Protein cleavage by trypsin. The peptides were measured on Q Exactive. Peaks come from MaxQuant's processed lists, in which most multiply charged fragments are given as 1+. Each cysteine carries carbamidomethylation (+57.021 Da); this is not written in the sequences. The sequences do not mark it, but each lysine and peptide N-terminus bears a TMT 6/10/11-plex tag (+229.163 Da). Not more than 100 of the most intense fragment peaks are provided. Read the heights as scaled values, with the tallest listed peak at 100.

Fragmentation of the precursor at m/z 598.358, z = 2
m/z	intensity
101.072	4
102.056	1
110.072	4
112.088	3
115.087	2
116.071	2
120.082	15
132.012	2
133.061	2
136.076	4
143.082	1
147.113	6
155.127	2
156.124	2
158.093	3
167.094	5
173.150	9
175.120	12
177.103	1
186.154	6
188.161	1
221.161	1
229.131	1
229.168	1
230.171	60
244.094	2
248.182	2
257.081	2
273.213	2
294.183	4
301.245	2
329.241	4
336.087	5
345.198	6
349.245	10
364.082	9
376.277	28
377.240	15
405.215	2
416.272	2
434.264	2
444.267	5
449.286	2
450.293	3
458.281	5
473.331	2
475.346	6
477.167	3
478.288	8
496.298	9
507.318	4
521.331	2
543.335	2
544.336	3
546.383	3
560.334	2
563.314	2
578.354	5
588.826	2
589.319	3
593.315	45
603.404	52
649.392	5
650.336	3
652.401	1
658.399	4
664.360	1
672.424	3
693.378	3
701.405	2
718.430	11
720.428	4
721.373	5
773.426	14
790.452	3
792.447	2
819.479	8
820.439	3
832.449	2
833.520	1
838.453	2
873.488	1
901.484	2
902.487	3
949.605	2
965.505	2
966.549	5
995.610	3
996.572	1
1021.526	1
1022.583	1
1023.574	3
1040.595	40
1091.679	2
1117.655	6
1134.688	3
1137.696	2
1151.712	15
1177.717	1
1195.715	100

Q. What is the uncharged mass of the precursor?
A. 1194.701 Da, calculated as (m/z − 1.00728) × 2.

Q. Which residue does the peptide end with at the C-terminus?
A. That is lysine (K).

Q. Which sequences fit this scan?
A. FTN(+0.98)GAVK
Assignment confidence: 99%

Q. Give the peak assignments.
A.
376.277: y1
475.346: y2
546.383: y3
603.404: y4
718.430: y5
819.479: y6
377.240: b1
478.288: b2
593.315: b3
650.336: b4
721.373: b5
820.439: b6
701.405: y5-17
349.245: a1
450.293: a2
693.378: a5
792.447: a6
1195.715: precursor
244.094: int. N(+0.98)GA
120.082: imm. F
230.171: tag ion

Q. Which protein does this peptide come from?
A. ATP synthase subunit alpha (atpA, Q0K5M5), residues 312 to 318.

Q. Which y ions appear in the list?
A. y1, y2, y3, y4, y5 and y6.

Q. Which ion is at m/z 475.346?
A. The peak at m/z 475.346 is assigned to y2, which represents the last 2 residues (VK), charge 1+.

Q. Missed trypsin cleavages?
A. Count: 0.